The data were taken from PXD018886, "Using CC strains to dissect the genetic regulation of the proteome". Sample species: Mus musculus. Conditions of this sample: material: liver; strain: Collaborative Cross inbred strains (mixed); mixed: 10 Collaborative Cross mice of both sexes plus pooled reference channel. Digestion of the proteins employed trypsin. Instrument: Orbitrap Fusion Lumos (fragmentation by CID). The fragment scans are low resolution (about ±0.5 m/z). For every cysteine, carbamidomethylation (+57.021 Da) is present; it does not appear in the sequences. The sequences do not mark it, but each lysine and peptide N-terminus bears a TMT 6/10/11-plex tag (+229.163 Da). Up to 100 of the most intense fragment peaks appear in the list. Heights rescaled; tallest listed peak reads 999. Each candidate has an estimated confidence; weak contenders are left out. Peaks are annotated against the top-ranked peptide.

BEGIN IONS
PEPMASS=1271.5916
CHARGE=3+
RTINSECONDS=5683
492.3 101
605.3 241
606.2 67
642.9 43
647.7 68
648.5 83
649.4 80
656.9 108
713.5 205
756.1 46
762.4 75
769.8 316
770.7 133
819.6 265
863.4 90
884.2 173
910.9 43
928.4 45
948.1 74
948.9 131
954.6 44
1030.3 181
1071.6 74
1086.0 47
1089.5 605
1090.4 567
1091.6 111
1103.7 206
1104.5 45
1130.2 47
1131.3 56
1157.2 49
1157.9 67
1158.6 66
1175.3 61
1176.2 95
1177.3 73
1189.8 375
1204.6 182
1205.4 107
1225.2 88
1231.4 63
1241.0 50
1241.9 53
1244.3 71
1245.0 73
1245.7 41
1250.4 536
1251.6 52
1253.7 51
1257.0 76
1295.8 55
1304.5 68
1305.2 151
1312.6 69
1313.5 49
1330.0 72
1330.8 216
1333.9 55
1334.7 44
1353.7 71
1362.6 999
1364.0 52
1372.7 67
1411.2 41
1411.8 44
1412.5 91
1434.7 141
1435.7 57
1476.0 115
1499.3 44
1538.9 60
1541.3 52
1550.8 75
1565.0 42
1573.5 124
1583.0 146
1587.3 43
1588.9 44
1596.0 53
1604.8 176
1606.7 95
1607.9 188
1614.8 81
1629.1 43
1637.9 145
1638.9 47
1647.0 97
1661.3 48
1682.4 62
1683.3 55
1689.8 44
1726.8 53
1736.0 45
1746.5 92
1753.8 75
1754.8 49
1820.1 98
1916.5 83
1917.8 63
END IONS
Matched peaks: y6+ at 762.4, y7+ at 863.4, y9+ at 1089.5, y10+ at 1204.6, y12+ at 1434.7, y14+ at 1606.7, y15+ at 1753.8, y21++ at 1250.4, b2+ at 492.3, b3+ at 605.3, b6+ at 928.4, b9+ at 1312.6, b9++ at 656.9, b10++ at 713.5, b11+ at 1538.9, b11++ at 769.8, b12+ at 1637.9, b12++ at 819.6, b13++ at 884.2, b14++ at 948.9, b15++ at 1030.3, b16++ at 1103.7, b18++ at 1189.8, b20++ at 1304.5, y9-H2O+ at 1071.6, b3+ iso1 at 606.2, y10+ iso1 at 1205.4, b9+ iso1 at 1313.5, y12+ iso1 at 1435.7, b12+ iso1 at 1638.9, y15+ iso1 at 1754.8
Call: MMLPPECSHLLVEEYM[Oxidation]GDTEDPETLQAQFR isolated at M+1 - almost certain, 99%
PTMs: oxidation on M16
Matched intensity: 43%
Bond coverage: 16 of 29
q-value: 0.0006
Protein: Pyrethroid hydrolase Ces2a (Ces2a, Q8QZR3)
Protein's organism: Mus musculus
Order not shown by the fragments: M1-M2, P4-E6, C7-H9, G17-D18, T19-E20, P22-E23, L25-R30